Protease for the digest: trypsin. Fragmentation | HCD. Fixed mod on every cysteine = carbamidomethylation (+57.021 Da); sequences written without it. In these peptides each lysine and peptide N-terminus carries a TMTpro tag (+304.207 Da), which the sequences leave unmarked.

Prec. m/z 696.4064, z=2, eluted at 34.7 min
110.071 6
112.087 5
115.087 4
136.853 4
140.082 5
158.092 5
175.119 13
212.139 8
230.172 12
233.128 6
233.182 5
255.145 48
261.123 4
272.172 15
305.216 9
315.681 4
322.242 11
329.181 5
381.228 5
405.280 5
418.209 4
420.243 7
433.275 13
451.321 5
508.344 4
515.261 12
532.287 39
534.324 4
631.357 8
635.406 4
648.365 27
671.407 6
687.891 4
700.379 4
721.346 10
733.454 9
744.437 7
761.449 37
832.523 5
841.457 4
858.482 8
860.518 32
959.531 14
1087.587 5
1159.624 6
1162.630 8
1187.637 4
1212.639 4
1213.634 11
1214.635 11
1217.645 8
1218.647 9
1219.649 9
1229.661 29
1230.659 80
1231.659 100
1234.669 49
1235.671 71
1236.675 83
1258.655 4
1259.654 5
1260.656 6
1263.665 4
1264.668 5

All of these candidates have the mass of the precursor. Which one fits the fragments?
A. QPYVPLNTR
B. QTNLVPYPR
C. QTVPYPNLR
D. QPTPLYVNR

QTNLVPYPR, choice B.

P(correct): 99%
What each peak is:
112.087  Imm-R-17
158.092  y1-17
175.119  y1
255.145  y2-17
272.172  y2
305.216  whole tag
329.181  int(TNL)
405.280  a1
418.209  y3-17
433.275  b1
515.261  y4-17
532.287  y4
534.324  b2
631.357  y5
648.365  b3
687.891  precursor-17(2+)
733.454  a4
744.437  y6
761.449  b4
832.523  a5
841.457  y7-17
858.482  y7
860.518  b5
959.531  y8